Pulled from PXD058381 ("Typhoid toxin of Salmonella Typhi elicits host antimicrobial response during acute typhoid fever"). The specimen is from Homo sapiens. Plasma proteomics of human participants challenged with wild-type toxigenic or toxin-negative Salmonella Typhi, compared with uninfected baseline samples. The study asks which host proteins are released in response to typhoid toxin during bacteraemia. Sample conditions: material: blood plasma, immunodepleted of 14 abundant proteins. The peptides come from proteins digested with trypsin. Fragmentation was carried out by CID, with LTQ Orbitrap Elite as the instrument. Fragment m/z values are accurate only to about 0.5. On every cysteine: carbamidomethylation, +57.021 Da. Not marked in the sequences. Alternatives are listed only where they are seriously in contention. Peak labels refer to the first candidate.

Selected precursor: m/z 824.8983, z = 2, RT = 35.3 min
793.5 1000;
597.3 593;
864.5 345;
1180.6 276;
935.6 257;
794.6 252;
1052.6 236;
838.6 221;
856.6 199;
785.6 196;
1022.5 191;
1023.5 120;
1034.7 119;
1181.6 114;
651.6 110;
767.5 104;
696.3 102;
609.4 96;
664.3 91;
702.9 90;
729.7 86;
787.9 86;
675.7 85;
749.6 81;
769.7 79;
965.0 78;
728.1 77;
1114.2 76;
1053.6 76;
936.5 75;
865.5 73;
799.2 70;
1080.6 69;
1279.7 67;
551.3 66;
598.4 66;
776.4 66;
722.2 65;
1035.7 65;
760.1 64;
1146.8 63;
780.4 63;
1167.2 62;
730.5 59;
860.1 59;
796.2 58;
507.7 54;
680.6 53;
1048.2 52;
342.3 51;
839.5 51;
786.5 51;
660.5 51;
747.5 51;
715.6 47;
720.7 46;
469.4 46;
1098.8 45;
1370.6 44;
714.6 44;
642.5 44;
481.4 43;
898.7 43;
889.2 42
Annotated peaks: 597.3 [y5]; 696.3 [y6 +V]; 793.5 [y7 +P]; 864.5 [y8 +A]; 1022.5 [y10 +SA]; 1180.6 [y12 +GT]; 1279.7 [y13 +V]; 469.4 [b5]; 714.6 [b8 +GTS]; 785.6 [b9 +A]; 856.6 [b10 +A]; 1052.6 [b12 +PV]; 776.4 [y7-NH3]; 609.4 [b7-H2O]; 767.5 [b9-H2O]; 838.6 [b10-H2O]; 1034.7 [b12-H2O]; 342.3 [a4]; 935.6 [y9 or b11-H2O]; 598.4 [y5 iso1]; 786.5 [b9 iso1]; 794.6 [y7 iso1]; 865.5 [y8 iso1]; 1023.5 [y10 iso1]; 1053.6 [b12 iso1]; 1181.6 [y12 iso1]
Proposed peptides:
- VQAAVGTSAAPVPS(fo)DNH [probable]
Mods: formylation on S14
Precursor mass error: -1.9 ppm
Intensity explained: 67%
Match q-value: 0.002
From protein: Apolipoprotein E (APOE, P02649)
Location: 301-317
Species: Homo sapiens
Residues the ladder does not order: V1-A4, G6-T7, P13-H17